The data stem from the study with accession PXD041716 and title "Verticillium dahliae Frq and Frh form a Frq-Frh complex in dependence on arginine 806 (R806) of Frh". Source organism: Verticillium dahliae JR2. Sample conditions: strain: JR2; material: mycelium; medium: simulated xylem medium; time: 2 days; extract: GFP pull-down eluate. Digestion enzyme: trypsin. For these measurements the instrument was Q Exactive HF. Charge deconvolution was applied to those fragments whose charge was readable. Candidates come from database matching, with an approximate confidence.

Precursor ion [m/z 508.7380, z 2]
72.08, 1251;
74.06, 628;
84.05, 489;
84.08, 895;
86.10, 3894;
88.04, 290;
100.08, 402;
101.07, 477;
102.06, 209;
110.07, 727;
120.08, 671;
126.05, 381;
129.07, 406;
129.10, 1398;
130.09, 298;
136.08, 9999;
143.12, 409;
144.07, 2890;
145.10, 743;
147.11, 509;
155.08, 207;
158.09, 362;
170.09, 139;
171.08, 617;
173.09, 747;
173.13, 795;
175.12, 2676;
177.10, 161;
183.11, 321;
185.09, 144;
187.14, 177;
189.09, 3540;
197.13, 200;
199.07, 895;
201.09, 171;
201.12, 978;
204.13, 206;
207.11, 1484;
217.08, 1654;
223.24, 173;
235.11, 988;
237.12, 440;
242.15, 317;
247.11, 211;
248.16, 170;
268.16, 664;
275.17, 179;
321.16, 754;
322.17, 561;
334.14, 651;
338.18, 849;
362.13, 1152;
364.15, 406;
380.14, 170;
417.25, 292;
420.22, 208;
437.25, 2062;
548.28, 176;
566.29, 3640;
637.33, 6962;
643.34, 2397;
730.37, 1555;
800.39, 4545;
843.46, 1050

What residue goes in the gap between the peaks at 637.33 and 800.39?
The gap amounts to 163.06; the matching residue is tyrosine (Y) at residue mass 163.06.

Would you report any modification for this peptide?
Negative.

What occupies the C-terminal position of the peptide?
It is arginine (R).

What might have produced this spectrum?
DTYAEVYR
Estimated confidence: 0.99
Other contenders: none

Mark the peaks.
136.08: imm Y, 637.33: y5, 800.39: y6, 566.29: y4, 189.09: a2, 175.12: y1, 437.25: y3, 217.08: b2, 207.11: YA-CO internal, 72.08: imm V, 362.13: b3-H2O, 235.11: YA internal, 199.07: b2-H2O, 338.18: y2, 321.16: y2-NH3, 173.09: AE-CO internal, 74.06: imm T, 84.05: imm E-H2O, 364.15: YAE internal, 158.09: y1-NH3, 88.04: a1, 102.06: imm E, 420.22: y3-NH3, 548.28: y4-H2O, 201.09: AE internal, 380.14: b3